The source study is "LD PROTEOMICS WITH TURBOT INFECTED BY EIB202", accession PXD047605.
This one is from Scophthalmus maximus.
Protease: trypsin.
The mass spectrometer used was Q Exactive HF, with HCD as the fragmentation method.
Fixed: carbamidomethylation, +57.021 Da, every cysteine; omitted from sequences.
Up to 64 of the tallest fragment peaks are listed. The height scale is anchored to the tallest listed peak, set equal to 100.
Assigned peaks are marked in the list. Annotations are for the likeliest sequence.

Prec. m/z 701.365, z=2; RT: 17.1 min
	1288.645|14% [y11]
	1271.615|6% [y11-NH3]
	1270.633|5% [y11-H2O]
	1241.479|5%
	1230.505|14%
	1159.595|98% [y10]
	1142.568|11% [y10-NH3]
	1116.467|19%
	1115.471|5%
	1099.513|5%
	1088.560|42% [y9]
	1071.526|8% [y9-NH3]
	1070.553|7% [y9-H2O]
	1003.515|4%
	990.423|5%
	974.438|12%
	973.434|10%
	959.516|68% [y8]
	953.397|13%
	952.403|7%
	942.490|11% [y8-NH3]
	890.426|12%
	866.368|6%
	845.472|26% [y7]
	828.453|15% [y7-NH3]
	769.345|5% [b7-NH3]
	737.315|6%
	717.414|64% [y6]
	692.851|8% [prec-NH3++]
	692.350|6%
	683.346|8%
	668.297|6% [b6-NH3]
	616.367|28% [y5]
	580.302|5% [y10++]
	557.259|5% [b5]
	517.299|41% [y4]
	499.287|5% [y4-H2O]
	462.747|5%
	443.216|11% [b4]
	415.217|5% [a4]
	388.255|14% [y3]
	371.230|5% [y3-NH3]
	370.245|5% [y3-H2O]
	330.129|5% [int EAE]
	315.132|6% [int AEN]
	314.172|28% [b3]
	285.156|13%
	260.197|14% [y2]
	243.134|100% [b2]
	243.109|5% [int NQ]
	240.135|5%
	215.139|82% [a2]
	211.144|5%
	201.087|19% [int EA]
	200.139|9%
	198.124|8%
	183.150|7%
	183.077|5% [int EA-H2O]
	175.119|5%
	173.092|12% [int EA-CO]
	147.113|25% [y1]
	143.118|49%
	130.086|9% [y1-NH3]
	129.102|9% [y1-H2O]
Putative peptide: LEAENQTVEQLK [high, 99%]
Theoretical neutral mass: 1400.7147 Da
Intensity explained: 77%
Cleavages seen: 11 of 11
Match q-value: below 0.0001
Stretches of unproven order: none